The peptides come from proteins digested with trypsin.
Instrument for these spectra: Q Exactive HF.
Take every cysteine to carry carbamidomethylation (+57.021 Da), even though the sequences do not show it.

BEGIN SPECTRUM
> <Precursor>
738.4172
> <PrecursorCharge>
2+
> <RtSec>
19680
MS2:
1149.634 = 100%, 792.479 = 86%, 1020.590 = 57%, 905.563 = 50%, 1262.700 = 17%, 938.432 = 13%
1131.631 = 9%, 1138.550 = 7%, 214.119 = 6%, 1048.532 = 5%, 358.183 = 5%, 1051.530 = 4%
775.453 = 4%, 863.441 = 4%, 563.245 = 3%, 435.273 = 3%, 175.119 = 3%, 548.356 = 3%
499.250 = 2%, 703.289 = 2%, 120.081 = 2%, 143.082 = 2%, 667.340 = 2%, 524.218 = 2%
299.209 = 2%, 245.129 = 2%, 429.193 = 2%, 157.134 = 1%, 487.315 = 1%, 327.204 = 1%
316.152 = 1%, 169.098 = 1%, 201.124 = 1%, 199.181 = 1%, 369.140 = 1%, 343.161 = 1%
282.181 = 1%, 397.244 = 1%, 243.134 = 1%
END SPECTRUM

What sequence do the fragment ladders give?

Given a precursor m/z of 738.4172 and a charge of 2+, the neutral mass equals 1474.820 Da.

y series, read from the C-terminus, beginning at water plus a proton (19.018):
y1 175.119: +156.101 = R
y3 435.273: +260.154 = tentatively F + L/I, order unknown
y4 548.356: +113.083 = L/I
y6 792.479: +244.123 = tentatively F + P, or L/I + M, order unknown
y7 905.563: +113.084 = L/I
y8 1020.590: +115.027 = D
y9 1149.634: +129.044 = E
Last y ion to MH+: 326.19 = a gap, left open

b ions read from the N-terminal end; the starting point is a proton (1.007):
b2 143.082: +142.075 = possibly A + A
b3 214.119: +71.037 = A
b4 327.204: +113.085 = L/I

The steps fix <gap 142.075>ALEDL<gap 244.123>L<gap 260.154>R, where a mass stands for residues that they leave open. Leu and Ile weigh the same, so both are written L.

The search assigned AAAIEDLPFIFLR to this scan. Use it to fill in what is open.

AA weighs 142.074, for the gap of 142.075.
PF weighs 244.121, for the gap of 244.123.
FL weighs 260.152, for the gap of 260.154.
Peptide mass: 1474.818 Da (calculated).

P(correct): 0.99
Annotated peaks: 175.119 (y1) | 435.273 (y3) | 548.356 (y4) | 792.479 (y6) | 905.563 (y7) | 1020.590 (y8) | 1149.634 (y9) | 143.082 (b2) | 214.119 (b3) | 327.204 (b4) | 775.453 (y6-NH3) | 1131.631 (y9-H2O) | 299.209 (a4) | 243.134 (internal IE) | 245.129 (internal PF) | 120.081 (F immonium)